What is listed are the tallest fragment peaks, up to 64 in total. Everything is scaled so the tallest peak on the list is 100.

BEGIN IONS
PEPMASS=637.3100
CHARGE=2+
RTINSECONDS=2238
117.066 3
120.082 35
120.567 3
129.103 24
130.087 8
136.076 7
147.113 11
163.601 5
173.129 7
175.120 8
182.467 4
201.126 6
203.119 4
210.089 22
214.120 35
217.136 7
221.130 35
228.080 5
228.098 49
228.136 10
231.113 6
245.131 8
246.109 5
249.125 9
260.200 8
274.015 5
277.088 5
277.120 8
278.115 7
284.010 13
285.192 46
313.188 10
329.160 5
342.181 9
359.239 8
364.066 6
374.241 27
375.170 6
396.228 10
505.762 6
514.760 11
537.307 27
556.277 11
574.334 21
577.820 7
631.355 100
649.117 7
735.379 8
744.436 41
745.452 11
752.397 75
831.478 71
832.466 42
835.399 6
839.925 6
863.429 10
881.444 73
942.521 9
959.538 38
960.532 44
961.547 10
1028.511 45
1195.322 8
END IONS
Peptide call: GSTFQ(deam)NTYNLK
Confidence in the match: 98%
Also possible: -
PTMs: deamidation on Q5; Molecular formula: C56H84N14O20; Calculated monoisotopic mass: 1272.5986 Da; Precursor error: +5.3 ppm; Bond coverage: 7 of 10; Organism: Homo sapiens; Observed mass: 1272.605 Da; Residues the ladder does not order: G1-T3, N6-T7
Identified fragments: 752.40 -> y6+, 881.44 -> y7+, 228.10 -> b3-H2O+, 1028.51 -> y8+, 120.08 -> immonium F, 374.24 -> y3+, 537.31 -> y4+, 129.10 -> y1-H2O+, 556.28 -> y9-H2O++, 147.11 -> y1+, 514.76 -> y8++, 863.43 -> y7-H2O+, 130.09 -> y1-NH3+, 735.38 -> y6-NH3+, 260.20 -> y2+, 136.08 -> immonium Y, 375.17 -> b4-H2O+, 246.11 -> b3+, 117.07 -> a2+

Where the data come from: Taxonomy: Homo sapiens. Cleaved with trypsin. Fragmentation was done with HCD.